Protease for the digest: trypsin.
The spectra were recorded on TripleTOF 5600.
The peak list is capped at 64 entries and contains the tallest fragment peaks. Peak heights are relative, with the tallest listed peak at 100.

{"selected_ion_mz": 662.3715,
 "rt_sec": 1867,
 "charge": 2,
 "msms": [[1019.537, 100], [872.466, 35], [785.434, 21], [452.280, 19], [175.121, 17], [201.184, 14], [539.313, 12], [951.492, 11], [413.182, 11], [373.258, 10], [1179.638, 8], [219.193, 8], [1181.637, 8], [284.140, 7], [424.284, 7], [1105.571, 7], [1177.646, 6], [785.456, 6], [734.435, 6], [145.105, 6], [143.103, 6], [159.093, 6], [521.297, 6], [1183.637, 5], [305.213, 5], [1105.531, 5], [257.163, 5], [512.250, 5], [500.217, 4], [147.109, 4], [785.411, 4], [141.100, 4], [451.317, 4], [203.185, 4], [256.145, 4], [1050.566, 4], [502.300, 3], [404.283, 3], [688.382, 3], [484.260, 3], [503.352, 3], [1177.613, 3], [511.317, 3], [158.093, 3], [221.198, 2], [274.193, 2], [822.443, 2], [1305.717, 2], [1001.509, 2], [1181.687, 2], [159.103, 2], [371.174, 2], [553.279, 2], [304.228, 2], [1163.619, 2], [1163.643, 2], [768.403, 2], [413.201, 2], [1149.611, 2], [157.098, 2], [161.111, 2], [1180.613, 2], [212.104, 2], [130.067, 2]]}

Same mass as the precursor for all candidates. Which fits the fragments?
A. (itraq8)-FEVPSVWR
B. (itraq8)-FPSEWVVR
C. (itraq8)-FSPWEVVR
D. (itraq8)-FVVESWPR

C: (itraq8)-FSPWEVVR. Matched b and y ions by option: 4 for A, 8 for B, 12 for C and 4 for D.

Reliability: 99%
Matched peaks: {"158.093": "y1-NH3", "159.093": "imm(W)", "175.121": "y1", "257.163": "y2-NH3", "305.213": "cleaved tag", "371.174": "SPW internal", "373.258": "y3", "413.182": "PWE internal", "424.284": "a1", "452.280": "b1", "500.217": "SPWE internal", "502.300": "y4", "511.317": "a2", "512.250": "PWEV internal", "521.297": "b2-H2O", "539.313": "b2", "688.382": "y5", "768.403": "y6-NH3", "785.434": "y6", "822.443": "b4", "872.466": "y7", "951.492": "b5", "1050.566": "b6", "1149.611": "b7"}